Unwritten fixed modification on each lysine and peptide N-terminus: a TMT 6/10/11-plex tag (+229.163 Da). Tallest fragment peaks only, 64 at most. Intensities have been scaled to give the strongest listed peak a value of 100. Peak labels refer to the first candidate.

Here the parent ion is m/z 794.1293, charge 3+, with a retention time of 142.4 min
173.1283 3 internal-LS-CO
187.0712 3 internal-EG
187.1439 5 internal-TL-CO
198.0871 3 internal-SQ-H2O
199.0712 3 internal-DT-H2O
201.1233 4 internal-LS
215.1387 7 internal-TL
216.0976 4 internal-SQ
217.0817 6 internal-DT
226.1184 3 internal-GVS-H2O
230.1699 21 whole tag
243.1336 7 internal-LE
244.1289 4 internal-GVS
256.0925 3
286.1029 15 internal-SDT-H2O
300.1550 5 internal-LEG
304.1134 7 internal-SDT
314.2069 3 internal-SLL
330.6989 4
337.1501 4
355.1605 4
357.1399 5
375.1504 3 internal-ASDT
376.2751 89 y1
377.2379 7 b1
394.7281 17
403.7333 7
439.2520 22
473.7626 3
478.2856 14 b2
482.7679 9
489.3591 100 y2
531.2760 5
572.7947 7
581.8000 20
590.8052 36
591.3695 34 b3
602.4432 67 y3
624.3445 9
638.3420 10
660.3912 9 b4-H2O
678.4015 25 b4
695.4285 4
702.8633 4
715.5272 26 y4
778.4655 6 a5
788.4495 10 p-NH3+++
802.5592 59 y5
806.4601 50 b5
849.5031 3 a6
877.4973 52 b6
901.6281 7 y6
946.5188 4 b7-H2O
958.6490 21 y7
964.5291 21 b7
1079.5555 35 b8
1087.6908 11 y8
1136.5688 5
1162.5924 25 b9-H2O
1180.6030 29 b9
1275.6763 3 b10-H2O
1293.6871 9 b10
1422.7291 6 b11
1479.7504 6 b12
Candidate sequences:
1. FTLSQASDTLEGVSLLLK, high
Mods: only the fixed ones
Elemental formula: C102[13C]8H184N22[15N]2O33
Matched intensity: 82%
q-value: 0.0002
Source protein: ER membrane protein complex subunit 8/9 homolog (EMC8-9, Q9W1Y1)
Location: 149-166
Taxon: Drosophila melanogaster
Measured neutral mass: 2379.366 Da
Residues the ladder does not order: none

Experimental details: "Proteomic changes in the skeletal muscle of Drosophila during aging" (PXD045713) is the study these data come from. The sample originates from Drosophila melanogaster. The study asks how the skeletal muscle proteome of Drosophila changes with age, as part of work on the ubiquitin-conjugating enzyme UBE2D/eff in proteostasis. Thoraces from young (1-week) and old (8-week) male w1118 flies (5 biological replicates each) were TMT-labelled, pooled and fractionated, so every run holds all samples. The protein sample was treated with trypsin for digestion. Mass spectrometer Orbitrap Fusion, fragmentation HCD.